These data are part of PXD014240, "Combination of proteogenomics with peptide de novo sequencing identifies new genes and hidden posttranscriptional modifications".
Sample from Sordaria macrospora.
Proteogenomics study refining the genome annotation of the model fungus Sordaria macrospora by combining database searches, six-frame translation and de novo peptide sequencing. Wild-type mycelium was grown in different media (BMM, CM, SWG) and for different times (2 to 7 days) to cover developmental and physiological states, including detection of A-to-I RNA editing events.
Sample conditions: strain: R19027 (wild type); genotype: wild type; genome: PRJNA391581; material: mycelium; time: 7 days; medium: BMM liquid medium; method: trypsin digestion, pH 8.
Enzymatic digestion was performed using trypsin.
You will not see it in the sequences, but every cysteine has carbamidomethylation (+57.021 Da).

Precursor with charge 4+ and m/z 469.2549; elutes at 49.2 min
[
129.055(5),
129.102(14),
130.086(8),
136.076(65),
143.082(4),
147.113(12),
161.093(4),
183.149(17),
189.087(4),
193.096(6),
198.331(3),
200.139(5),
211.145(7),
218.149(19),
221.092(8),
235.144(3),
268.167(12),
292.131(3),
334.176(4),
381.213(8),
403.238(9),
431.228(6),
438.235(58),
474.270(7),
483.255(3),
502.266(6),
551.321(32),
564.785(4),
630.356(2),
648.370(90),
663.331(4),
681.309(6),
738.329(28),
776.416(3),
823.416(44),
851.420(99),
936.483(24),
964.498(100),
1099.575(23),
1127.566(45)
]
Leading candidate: STFAHHGIIYVPLGYAK (0.99)
Molecular formula: C90H132N22O22; Theoretical neutral mass: 1872.9887 Da; Share of listed intensity explained: 91%; Bond coverage: 12 of 16; Neutral mass: 1872.990 Da; Specificity: one end was not made by the enzyme
Labelled peaks: 129.102: y1-H2O, 130.086: y1-NH3, 136.076: imm(Y), 147.113: y1, 161.093: a2, 183.149: internal-PL-CO, 189.087: b2, 193.096: internal-GY-CO, 200.139: y2-H2O, 211.145: internal-PL, 218.149: y2, 221.092: internal-GY, 268.167: internal-PLG, 292.131: internal-GYA, 334.176: internal-LGY, 381.213: y3, 431.228: internal-PLGY, 438.235: y4, 502.266: internal-PLGYA, 551.321: y5, 648.370: y6, 681.309: b6, 738.329: b7, 823.416: a8, 851.420: b8, 964.498: b9, 1099.575: a10, 1127.566: b10